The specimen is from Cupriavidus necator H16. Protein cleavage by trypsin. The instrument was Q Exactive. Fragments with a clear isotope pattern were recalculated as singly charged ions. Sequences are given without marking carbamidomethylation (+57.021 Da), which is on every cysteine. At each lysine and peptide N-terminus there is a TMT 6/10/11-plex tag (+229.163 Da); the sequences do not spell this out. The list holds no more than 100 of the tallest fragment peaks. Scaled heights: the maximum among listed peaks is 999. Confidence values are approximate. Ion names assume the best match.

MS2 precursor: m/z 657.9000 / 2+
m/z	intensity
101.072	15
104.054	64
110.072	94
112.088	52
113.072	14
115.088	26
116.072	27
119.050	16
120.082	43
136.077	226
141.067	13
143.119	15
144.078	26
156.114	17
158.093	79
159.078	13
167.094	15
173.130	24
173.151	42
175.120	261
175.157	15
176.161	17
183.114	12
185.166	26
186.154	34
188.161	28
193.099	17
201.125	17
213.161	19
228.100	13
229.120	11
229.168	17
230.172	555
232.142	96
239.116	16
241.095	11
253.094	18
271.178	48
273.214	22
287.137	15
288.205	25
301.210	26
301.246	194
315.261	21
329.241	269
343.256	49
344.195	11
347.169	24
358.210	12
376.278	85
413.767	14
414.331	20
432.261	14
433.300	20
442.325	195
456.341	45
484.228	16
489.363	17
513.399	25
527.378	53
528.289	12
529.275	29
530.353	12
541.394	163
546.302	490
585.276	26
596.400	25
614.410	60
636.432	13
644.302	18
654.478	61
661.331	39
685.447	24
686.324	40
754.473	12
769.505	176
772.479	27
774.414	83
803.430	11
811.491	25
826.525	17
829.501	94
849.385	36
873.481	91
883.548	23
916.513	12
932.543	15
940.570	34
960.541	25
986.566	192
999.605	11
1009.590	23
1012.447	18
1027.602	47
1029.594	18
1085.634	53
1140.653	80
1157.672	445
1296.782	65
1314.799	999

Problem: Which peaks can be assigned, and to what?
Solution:
175.120  y(1)
288.205  y(2)
432.261  y(4)
546.302  y(6)
661.331  y(7)
774.414  y(8)
873.481  y(9)
986.566  y(10)
329.241  b(1)
442.325  b(2)
541.394  b(3)
654.478  b(4)
769.505  b(5)
826.525  b(6)
883.548  b(7)
940.570  b(8)
1027.602  b(9)
158.093  y(1)-NH3
271.178  y(2)-NH3
358.210  y(3)-NH3
528.289  y(6)-H2O
529.275  y(6)-NH3
644.302  y(7)-NH3
1009.590  b(9)-H2O
301.246  a(1)
414.331  a(2)
513.399  a(3)
999.605  a(9)
1314.799  p
112.088  immonium R-NH3
230.172  tag ion

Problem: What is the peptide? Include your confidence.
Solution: VLVIDGGGSLR, 99%

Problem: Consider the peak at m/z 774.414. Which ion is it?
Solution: The peak at m/z 774.414 belongs to y(8), i.e. the last 8 residues (IDGGGSLR), charge 1+.